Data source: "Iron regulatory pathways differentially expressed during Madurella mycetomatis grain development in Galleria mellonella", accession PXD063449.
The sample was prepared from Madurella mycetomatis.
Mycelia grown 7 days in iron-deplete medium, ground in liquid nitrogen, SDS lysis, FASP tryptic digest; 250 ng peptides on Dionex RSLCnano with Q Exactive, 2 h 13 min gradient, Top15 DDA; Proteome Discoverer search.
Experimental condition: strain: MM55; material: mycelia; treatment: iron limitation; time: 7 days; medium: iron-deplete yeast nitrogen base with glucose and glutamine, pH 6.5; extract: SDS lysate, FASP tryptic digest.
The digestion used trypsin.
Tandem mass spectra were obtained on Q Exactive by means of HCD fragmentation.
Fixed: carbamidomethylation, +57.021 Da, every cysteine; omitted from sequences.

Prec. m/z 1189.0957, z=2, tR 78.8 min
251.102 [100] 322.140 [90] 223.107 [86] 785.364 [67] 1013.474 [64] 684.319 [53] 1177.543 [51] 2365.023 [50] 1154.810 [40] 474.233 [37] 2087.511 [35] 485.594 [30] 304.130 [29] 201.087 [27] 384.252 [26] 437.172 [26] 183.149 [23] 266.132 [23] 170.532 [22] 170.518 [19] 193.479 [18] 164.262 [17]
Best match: SYAIGVAEPLSIYVETYGTSEK
Conf.: possible
Other contenders: none
Labelled peaks:
y6 684.319
y7 785.364
y9 1013.474
b2 251.102
b3 322.140
b3-H2O 304.130
b5-H2O 474.233
a2 223.107
internal AE 201.087